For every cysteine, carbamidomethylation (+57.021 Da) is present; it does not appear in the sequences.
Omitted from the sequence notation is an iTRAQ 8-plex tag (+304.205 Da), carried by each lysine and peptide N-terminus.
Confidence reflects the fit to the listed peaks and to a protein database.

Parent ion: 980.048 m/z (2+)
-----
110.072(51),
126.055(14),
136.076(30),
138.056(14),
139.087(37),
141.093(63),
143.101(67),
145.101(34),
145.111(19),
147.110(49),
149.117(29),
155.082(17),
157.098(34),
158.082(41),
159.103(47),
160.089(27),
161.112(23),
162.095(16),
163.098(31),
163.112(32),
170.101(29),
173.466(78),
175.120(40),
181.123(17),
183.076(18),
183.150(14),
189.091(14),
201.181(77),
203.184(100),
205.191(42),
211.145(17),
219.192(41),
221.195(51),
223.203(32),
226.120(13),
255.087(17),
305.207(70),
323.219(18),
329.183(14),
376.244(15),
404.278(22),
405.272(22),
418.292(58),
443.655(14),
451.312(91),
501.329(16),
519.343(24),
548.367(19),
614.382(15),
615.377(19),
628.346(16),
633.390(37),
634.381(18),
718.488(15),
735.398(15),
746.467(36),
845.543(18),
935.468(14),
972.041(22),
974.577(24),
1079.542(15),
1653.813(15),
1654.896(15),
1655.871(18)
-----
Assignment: ITNLVENQEYK
Confidence: 0.99
Mods: only the fixed ones; Elemental formula: C73[13C]14H143N21[15N]2O27; Monoisotopic mass: 1958.0934 Da; Cleavages seen: 8 of 10; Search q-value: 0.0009; Neutral mass: 1958.081 Da; Peptide ends: one end was not made by the enzyme
Matched peaks:
-----
110.072(51) "unknown",
126.055(14) "unknown",
136.076(30) "imm. Y",
138.056(14) "unknown",
139.087(37) "unknown",
141.093(63) "unknown",
143.101(67) "unknown",
145.101(34) "unknown",
145.111(19) "unknown",
147.110(49) "unknown",
149.117(29) "unknown",
155.082(17) "unknown",
157.098(34) "unknown",
158.082(41) "unknown",
159.103(47) "unknown",
160.089(27) "unknown",
161.112(23) "unknown",
162.095(16) "unknown",
163.098(31) "unknown",
163.112(32) "unknown",
170.101(29) "unknown",
173.466(78) "unknown",
175.120(40) "unknown",
181.123(17) "unknown",
183.076(18) "unknown",
183.150(14) "unknown",
189.091(14) "unknown",
201.181(77) "unknown",
203.184(100) "unknown",
205.191(42) "unknown",
211.145(17) "unknown",
219.192(41) "unknown",
221.195(51) "unknown",
223.203(32) "unknown",
226.120(13) "unknown",
255.087(17) "unknown",
305.207(70) "unknown",
323.219(18) "unknown",
329.183(14) "unknown",
376.244(15) "unknown",
404.278(22) "unknown",
405.272(22) "unknown",
418.292(58) "b1",
443.655(14) "unknown",
451.312(91) "y1",
501.329(16) "b2-H2O",
519.343(24) "b2",
548.367(19) "unknown",
614.382(15) "y2",
615.377(19) "b3-H2O",
628.346(16) "unknown",
633.390(37) "b3",
634.381(18) "unknown",
718.488(15) "unknown",
735.398(15) "unknown",
746.467(36) "b4",
845.543(18) "b5",
935.468(14) "unknown",
972.041(22) "unknown",
974.577(24) "b6",
1079.542(15) "unknown",
1653.813(15) "unknown",
1654.896(15) "unknown",
1655.871(18) "unknown"
-----

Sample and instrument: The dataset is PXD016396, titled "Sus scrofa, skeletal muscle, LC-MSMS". Biological source: Sus scrofa domesticus. Sample details: run type: fraction series; strain: Duroc x Landrace x Large White crossbred; material: longissimus dorsi skeletal muscle; multiplexed diets: control (1.31% lysine), lysine deficiency (0.83% lysine), lysine rescue, pooled reference; fraction: 12. The digestion used trypsin. The measurements used Orbitrap Fusion as the mass spectrometer and HCD for fragmentation.